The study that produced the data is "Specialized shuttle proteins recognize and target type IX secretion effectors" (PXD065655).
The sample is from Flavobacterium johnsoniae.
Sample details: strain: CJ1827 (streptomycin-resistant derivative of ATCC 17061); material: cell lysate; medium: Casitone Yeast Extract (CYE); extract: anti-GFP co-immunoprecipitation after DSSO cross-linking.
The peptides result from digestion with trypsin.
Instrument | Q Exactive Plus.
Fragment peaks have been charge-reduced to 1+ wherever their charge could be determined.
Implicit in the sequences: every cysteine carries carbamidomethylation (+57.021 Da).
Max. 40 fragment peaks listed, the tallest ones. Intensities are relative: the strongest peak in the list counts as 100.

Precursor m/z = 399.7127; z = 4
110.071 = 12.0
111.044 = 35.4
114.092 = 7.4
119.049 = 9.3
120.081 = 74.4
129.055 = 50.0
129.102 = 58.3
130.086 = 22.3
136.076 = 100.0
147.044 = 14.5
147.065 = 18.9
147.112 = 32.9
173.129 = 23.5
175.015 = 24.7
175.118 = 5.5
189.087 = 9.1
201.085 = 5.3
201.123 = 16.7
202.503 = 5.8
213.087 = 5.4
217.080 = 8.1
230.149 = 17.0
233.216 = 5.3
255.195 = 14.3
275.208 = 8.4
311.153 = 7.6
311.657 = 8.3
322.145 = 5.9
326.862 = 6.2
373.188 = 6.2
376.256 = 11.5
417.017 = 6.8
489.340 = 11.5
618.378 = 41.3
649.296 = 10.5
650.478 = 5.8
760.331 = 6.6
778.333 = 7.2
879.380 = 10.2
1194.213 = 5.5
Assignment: TDREFETVELTKK [99%]
Modified residues: none; Share of listed intensity explained: 43%; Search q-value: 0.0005; From protein: DUF4861 domain-containing protein (SAMN05444388_11263, A0A1M5TVU9); Organism: Flavobacterium johnsoniae; Precursor neutral mass: 1594.822 Da; Residues the ladder does not order: T1-D2, E4-F5
Peak annotations: 120.081 (imm(F)), 129.102 (y1-18), 130.086 (y1-17), 147.112 (y1), 189.087 (a2), 217.080 (b2), 275.208 (y2), 373.188 (b3), 376.256 (y3), 489.340 (y4), 618.378 (y5), 649.296 (b5), 760.331 (b6-18), 778.333 (b6), 879.380 (b7)